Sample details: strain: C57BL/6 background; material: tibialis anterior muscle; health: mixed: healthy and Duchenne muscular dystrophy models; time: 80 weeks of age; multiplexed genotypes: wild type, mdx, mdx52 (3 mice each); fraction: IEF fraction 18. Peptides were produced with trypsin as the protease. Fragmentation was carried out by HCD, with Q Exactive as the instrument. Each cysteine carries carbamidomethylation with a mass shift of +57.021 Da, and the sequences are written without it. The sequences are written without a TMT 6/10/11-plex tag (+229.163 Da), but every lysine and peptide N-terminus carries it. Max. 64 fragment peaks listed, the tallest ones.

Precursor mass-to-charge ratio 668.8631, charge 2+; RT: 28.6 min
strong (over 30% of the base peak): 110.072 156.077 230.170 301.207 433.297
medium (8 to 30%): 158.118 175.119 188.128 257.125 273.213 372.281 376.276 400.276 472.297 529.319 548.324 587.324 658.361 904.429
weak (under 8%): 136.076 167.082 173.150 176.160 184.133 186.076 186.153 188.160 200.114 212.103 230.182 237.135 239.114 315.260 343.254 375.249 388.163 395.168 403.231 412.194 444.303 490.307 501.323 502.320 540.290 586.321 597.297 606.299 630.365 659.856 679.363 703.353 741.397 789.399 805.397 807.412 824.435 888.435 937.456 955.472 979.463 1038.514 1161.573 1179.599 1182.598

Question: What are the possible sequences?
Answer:
#1 AVEEMN(+0.98)GK - near certain

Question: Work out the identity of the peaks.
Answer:
cleaved tag	230.170
a1	273.213
b1	301.207
a2	372.281
y1	376.276
b2	400.276
y2	433.297
a3	501.323
b3	529.319
y3	548.324
a4	630.365
b4	658.361
parent-H2O(2+)	659.856
y4	679.363
b5	789.399
b6	904.429
y6	937.456

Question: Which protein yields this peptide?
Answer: Polyadenylate-binding protein (Pabpc4, Q6PHQ9), residues 247 to 254 (other genes whose proteins hold it: 1).

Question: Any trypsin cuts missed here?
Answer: No site was missed.

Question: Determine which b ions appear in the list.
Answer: b1, b2, b3, b4, b5 and b6.